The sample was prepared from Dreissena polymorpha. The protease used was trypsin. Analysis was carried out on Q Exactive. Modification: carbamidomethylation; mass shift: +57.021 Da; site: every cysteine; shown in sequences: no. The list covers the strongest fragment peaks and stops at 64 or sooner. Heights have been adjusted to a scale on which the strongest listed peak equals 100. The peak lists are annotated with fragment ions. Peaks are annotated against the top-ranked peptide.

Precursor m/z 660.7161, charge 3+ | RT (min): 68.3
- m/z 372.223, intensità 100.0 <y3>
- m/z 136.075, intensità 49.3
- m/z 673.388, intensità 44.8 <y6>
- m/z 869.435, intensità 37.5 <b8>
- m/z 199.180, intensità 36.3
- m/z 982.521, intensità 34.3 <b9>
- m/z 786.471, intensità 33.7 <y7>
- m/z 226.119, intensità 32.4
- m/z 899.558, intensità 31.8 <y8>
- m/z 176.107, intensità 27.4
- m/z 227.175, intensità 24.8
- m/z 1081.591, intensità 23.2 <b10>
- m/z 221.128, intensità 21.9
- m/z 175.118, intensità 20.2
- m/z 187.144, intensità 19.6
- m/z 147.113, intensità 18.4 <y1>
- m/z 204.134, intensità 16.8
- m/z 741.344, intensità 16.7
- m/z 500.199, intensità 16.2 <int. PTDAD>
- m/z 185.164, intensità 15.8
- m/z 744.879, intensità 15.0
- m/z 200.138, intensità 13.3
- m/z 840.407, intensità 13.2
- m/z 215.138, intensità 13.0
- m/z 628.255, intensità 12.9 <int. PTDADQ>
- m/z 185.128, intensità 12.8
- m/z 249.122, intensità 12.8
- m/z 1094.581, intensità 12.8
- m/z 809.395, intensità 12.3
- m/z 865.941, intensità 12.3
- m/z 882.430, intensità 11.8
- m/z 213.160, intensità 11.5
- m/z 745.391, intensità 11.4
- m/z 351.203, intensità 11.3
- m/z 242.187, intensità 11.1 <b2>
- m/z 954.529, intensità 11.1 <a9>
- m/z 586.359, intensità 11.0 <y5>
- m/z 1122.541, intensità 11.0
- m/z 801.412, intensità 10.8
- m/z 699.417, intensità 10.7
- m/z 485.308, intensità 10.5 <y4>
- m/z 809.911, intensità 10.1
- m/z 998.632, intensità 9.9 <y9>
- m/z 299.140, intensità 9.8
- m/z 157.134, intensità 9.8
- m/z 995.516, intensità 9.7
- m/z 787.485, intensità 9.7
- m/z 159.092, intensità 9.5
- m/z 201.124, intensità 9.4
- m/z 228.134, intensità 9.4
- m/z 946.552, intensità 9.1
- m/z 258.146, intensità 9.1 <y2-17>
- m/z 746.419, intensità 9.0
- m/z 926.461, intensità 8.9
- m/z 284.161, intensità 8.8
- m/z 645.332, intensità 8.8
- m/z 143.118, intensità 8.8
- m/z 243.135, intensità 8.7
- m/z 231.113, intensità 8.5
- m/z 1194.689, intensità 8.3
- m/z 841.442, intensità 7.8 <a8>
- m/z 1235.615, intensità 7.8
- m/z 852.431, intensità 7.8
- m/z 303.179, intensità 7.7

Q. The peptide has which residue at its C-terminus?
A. Lysine, written K.

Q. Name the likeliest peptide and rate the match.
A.
1. KIPTDADQLVIISTLPQK: 99%

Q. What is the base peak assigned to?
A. Peak at m/z 372.223, assigned y3: the last 3 residues (PQK), charge 1+.